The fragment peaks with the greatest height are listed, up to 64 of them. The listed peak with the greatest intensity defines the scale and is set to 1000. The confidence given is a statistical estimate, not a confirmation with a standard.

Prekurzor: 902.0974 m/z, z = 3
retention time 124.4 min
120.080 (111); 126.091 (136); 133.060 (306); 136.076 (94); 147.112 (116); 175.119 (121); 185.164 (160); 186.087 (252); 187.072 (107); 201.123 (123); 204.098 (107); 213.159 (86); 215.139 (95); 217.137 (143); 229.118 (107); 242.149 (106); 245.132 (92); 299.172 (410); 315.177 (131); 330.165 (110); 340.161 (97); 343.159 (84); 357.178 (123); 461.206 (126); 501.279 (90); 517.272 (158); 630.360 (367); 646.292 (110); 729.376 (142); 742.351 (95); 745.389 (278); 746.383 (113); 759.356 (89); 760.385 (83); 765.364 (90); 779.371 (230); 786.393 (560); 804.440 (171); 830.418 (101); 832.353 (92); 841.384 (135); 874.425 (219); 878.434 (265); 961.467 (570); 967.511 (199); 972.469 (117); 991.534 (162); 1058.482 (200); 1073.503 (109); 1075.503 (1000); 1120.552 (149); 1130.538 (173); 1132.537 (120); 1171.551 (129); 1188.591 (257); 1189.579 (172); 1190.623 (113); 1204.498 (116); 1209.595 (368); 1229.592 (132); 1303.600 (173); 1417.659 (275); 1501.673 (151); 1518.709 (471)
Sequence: NAIMTDIAQDITNDLNSEDIENVR
Certainty: 99%
Other candidates: -
Elemental formula: C110H182N32O45S
Calculated monoisotopic mass: 2703.2658 Da
Bonds covered: 17 of 23
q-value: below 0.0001
Observed mass: 2703.270 Da
Residues whose order the peaks leave open: N1-A2, M4-D6, Q9-D10, E21-V23
Fragment matches:
175.12	y(1) +R
517.27	y(4) +ENV
630.36	y(5) +I
745.39	y(6) +D
874.43	y(7) +E
961.47	y(8) +S
1075.50	y(9) +N
1188.59	y(10) +L
1303.60	y(11) +D
1417.66	y(12) +N
1518.71	y(13) +T
186.09	b(2) +NA
299.17	b(3) +I
646.29	b(6) +MTD
759.36	b(7) +I
830.42	b(8) +A
1073.50	b(10) +QD
1058.48	y(9)-NH3
1171.55	y(10)-NH3
1501.67	y(13)-NH3
742.35	b(7)-NH3
201.12	int(DI-CO)
215.14	int(IT)
217.14	int(IM-CO)
229.12	int(DI)
245.13	int(IM)
330.17	int(TDI)
343.16	int(NDL)
357.18	int(QDI)
461.21	int(IMTD)

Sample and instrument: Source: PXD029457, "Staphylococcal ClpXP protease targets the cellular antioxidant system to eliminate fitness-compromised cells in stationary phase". The analysed material came from Staphylococcus aureus. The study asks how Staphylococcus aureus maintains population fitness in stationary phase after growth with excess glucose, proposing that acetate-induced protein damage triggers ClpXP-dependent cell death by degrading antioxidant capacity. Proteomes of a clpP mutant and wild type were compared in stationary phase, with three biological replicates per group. Proteolysis: trypsin. Acquisition was done on Orbitrap Fusion Lumos.